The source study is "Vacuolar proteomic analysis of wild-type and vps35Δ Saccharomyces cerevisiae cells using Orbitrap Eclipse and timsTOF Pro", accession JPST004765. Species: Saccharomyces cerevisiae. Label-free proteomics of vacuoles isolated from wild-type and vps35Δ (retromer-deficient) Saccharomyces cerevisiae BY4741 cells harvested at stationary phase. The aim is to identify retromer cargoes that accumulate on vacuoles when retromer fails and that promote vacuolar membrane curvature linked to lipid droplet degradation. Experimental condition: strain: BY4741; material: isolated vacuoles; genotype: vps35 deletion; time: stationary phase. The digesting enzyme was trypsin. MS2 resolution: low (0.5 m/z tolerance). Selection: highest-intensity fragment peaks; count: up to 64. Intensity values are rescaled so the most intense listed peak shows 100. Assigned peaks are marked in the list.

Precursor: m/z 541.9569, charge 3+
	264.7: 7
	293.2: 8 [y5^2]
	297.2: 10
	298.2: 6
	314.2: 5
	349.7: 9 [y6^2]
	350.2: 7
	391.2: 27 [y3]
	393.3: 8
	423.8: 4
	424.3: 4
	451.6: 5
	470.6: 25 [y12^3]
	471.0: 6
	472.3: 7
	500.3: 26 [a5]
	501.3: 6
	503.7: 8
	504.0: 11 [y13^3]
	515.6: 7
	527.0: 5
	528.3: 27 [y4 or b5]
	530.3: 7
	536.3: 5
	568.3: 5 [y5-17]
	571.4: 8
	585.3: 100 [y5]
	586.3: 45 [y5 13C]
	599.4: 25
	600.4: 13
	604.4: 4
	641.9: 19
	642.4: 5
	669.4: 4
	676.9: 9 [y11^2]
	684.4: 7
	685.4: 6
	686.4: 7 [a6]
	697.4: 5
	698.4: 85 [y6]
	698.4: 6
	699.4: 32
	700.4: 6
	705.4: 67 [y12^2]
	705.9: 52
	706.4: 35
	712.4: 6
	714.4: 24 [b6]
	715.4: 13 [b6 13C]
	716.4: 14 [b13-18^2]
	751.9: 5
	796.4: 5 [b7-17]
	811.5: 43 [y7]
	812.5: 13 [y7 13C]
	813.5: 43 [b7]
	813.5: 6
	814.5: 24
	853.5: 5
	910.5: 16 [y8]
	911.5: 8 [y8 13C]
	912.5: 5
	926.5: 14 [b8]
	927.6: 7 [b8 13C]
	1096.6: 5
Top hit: DVGAK[+57.0215]WVILGHSER 0.70; or other 0.30